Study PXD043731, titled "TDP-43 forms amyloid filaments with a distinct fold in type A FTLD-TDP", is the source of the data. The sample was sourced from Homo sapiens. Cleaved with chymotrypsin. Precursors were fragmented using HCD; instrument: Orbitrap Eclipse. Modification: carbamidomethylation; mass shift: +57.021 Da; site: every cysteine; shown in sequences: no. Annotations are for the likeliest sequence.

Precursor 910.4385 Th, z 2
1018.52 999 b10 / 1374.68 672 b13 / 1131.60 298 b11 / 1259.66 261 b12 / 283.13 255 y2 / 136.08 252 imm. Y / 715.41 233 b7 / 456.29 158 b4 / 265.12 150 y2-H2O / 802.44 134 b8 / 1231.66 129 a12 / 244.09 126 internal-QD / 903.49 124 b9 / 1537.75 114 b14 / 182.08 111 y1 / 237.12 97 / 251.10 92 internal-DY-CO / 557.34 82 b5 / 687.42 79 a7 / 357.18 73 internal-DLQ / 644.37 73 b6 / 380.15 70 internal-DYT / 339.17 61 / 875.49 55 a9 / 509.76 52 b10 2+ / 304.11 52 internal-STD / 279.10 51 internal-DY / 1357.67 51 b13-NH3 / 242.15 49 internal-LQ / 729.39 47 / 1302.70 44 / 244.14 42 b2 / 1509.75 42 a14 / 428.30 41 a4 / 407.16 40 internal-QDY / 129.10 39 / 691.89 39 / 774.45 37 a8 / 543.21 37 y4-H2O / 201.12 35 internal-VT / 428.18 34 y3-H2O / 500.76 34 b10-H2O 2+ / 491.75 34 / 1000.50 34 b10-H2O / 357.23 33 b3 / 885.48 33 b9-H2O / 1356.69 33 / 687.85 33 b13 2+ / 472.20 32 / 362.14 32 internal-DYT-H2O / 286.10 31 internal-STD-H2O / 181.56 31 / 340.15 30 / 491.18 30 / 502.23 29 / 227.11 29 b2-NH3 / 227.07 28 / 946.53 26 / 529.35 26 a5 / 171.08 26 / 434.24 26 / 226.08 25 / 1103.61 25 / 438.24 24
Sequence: SRIVTSASTDLQDYTY (0.99)
Chemical formula: C78H122N20O30 | Error: -0.6 ppm | Cleavages seen: 14 of 15 | Source protein: AP-2 complex subunit alpha-2 (AP2A2, O94973) | Taxon: Homo sapiens | Precursor neutral mass: 1818.862 Da